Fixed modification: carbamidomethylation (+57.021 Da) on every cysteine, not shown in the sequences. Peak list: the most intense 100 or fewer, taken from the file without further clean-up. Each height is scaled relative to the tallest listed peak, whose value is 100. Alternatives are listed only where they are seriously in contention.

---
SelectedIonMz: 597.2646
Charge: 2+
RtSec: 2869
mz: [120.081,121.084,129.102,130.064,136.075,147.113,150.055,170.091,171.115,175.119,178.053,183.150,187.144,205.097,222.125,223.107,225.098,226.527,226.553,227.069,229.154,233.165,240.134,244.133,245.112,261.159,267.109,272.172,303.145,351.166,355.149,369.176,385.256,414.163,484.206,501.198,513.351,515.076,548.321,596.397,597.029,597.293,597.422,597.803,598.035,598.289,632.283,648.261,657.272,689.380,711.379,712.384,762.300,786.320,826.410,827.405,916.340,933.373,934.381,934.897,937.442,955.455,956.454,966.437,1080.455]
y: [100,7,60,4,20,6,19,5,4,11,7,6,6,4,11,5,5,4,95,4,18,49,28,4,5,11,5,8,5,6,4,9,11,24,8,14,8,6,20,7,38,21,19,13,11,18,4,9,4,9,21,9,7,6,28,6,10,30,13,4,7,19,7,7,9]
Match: LFGNNFSHEE
How sure: 0.99
Molecular formula: C53H72N14O18
Theoretical neutral mass: 1192.5149 Da
Share of listed intensity explained: 29%
Backbone bonds with an ion: 6 of 9
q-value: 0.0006
Taxon: Fervidobacterium pennivorans
Measured neutral mass: 1192.515 Da
Annotation:
120.081  imm. F
121.084  imm. F isotope
233.165  a2
261.159  b2
414.163  y3
501.198  y4
648.261  y5
762.300  y6
916.340  y8-NH3
933.373  y8
934.381  y8 isotope
1080.455  y9

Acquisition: Origin (species): Fervidobacterium pennivorans DSM 9078. Experimental condition: strain: DSM 9078; genome: CP003260. Protease: trypsin. Spectra from Orbitrap Exploris 480.